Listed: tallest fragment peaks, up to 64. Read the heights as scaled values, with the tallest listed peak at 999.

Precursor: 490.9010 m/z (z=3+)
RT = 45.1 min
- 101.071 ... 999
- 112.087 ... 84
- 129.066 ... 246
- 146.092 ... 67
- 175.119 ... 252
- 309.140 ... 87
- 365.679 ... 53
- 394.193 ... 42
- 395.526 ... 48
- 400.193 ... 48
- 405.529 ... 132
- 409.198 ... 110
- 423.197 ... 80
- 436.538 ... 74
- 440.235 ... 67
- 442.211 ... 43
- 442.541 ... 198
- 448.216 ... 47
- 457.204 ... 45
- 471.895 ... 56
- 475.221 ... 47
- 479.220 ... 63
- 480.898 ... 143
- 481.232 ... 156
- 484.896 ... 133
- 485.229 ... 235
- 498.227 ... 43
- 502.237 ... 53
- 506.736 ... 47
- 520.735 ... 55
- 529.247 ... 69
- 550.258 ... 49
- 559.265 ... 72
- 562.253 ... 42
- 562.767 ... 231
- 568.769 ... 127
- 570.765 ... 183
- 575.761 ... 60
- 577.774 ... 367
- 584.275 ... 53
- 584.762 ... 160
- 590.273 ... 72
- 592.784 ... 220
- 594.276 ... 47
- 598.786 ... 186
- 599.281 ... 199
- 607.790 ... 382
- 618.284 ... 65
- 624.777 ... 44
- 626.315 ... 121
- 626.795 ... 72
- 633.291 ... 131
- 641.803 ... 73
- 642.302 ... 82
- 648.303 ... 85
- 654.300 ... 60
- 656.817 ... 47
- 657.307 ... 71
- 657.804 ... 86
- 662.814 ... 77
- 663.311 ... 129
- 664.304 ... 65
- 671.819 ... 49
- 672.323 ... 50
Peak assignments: no assignments
Plausible peptides: no peptide assigned
Neutral mass: 1469.681 Da

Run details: Proteolytic enzyme: trypsin. Setup: Q Exactive HF, HCD.